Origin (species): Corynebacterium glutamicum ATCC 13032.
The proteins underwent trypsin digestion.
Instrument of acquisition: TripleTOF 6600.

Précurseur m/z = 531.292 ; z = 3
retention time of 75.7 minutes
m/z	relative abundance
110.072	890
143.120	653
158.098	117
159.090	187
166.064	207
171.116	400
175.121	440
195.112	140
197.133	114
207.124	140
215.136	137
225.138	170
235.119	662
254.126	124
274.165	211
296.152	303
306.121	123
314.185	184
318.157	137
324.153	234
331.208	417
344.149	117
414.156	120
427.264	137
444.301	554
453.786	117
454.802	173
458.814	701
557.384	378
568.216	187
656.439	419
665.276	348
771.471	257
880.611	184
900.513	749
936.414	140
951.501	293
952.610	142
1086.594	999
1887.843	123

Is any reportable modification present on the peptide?
The answer is no.

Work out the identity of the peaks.
175.121: y1 +R
331.208: y3 +GV
444.301: y4 +L
557.384: y5 +L
656.439: y6 +V
771.471: y7 +D
900.513: y8 +E
1086.594: y9 +W
171.116: b2 +AV
936.414: b8
314.185: y3-NH3
427.264: y4-NH3
143.120: a2
207.124: internal PH-CO
235.119: internal PH
568.216: internal HWED
110.072: Imm-H
159.090: Imm-W

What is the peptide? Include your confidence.
1. AVTPHWEDVLLGVR | 0.99

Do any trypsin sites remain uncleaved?
It has none.